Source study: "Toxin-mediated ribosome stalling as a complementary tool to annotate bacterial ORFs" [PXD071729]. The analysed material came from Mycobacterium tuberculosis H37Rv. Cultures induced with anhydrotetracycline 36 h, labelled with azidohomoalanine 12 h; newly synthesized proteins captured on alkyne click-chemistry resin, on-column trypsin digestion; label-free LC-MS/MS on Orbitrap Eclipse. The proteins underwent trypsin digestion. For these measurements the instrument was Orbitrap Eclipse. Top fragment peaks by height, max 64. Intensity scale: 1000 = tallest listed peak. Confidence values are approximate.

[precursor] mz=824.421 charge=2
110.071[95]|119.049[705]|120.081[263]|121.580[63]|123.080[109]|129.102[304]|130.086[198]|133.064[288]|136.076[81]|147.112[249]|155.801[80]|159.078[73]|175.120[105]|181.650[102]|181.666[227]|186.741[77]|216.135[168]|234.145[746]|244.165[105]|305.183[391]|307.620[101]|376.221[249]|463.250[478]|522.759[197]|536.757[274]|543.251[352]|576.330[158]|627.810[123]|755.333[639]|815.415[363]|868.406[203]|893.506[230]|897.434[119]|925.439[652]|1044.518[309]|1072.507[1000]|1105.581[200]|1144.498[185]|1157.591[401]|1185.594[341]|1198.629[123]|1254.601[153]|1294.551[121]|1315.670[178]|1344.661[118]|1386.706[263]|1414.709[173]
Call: AERGEPDLGFISAASK 0.99
Calculated mass: 1646.8264 Da | Intensity explained: 74% | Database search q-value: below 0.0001 | Precursor neutral mass: 1646.827 Da
Annotated peaks:
110.071[95] ?|119.049[705] ?|120.081[263] F immonium|121.580[63] ?|123.080[109] ?|129.102[304] y1-H2O|130.086[198] y1-NH3|133.064[288] ?|136.076[81] ?|147.112[249] y1|155.801[80] ?|159.078[73] int SA|175.120[105] ?|181.650[102] ?|181.666[227] ?|186.741[77] ?|216.135[168] y2-H2O|234.145[746] y2|244.165[105] ?|305.183[391] y3|307.620[101] ?|376.221[249] y4|463.250[478] y5|522.759[197] ?|536.757[274] b10++|543.251[352] b5|576.330[158] y6|627.810[123] b12-H2O++|755.333[639] b7|815.415[363] precursor-H2O++|868.406[203] b8|893.506[230] y9|897.434[119] ?|925.439[652] b9|1044.518[309] a10|1072.507[1000] b10|1105.581[200] y11|1144.498[185] ?|1157.591[401] a11|1185.594[341] b11|1198.629[123] ?|1254.601[153] b12-H2O|1294.551[121] ?|1315.670[178] ?|1344.661[118] ?|1386.706[263] a14|1414.709[173] b14